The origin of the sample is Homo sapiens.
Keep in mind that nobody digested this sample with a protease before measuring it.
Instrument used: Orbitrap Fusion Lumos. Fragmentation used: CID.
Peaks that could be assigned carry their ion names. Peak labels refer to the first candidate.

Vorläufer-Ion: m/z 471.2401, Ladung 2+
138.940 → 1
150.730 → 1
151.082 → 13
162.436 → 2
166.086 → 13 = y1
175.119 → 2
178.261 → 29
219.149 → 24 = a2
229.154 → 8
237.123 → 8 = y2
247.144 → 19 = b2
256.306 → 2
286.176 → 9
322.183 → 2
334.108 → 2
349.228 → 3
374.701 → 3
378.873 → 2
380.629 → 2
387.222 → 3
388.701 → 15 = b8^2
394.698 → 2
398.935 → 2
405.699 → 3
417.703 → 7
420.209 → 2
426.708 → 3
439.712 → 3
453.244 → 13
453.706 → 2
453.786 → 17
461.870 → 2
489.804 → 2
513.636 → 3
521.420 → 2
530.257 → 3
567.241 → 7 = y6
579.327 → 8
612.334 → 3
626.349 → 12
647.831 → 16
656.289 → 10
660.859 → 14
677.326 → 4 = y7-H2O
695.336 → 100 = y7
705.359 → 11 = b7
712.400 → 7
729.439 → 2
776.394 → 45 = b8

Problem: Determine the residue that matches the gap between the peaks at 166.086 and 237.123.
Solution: Subtraction gives 71.037, which matches the residue mass of alanine (A) (71.037).

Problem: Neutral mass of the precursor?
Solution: M = (m/z − 1.00728) × 2 = 940.466 Da.

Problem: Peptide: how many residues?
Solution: The peptide is 9 residues long.

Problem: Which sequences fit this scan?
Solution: FVKSGGEAF
Reliability: confident, 99%

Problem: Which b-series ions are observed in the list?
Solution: b2, b7 and b8.